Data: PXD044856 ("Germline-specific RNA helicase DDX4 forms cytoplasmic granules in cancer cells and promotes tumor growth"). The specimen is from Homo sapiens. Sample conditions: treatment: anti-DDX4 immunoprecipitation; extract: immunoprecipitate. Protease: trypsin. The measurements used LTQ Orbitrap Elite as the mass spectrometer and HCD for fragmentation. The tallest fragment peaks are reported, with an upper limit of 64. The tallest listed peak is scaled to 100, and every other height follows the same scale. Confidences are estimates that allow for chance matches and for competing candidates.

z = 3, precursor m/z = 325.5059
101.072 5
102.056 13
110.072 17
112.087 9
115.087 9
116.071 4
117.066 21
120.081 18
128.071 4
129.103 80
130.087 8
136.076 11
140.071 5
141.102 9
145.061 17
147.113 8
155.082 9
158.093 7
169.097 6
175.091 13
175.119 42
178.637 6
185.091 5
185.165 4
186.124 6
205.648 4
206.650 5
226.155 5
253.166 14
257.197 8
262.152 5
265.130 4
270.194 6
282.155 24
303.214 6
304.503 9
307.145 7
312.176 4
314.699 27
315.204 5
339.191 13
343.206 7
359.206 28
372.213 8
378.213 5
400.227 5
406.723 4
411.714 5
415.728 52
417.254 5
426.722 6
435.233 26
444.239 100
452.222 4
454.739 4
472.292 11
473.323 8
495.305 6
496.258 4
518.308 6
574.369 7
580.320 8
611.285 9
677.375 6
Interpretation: SGSDRLPSR
Confidence in the match: high, 99%
Other contenders: none
Modifications: none
Calculated monoisotopic mass: 973.4941 Da
Mass error: +1.8 ppm
Explained intensity: 46%
Bonds covered: 8 of 8
Source protein: Protein FAM83H (FAM83H, Q6ZRV2)
Neutral mass: 973.496 Da
Peak identities: 112.09 = imm(R-NH3), 117.07 = a2, 145.06 = b2, 158.09 = y1-NH3, 175.12 = y1, 185.09 = PS internal, 262.15 = y2, 270.19 = RL internal, 314.70 = y5++, 359.21 = y3, 372.21 = y6++, 406.72 = y7-H2O++, 415.73 = y7++, 435.23 = y8-H2O++, 444.24 = y8++, 472.29 = y4